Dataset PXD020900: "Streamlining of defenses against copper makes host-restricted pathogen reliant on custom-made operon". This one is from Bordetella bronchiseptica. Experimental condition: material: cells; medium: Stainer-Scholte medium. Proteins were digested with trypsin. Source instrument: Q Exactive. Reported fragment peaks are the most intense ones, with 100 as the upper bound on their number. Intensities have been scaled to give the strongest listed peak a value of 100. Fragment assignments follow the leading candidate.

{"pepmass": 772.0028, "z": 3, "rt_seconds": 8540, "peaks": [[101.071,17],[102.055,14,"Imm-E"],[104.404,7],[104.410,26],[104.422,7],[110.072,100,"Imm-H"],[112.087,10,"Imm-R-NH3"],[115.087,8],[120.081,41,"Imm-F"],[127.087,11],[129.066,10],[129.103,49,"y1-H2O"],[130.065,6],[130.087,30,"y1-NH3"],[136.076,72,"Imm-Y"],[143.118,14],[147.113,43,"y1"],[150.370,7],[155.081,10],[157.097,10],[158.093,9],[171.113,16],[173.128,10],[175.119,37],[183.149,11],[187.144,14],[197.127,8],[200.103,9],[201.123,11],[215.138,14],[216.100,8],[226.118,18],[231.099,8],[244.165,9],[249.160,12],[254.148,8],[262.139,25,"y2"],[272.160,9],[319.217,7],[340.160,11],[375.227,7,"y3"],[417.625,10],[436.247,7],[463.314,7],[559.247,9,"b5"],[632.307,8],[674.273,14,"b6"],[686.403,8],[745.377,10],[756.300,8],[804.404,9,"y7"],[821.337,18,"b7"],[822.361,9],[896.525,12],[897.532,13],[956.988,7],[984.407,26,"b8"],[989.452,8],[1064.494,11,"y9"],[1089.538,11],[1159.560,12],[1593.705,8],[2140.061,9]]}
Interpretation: TREGN(deam)DFYHEMEESNVLDK [95%]
Modified residues: deamidation on N5
Chemical formula: C97H144N26O38S
Precursor mass error: +0.4 ppm
Intensity explained: 48%
Bonds covered: 9 of 18
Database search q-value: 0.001
Residues whose order the peaks leave open: T1-N5, H9-E10, M11-E12, E13-V16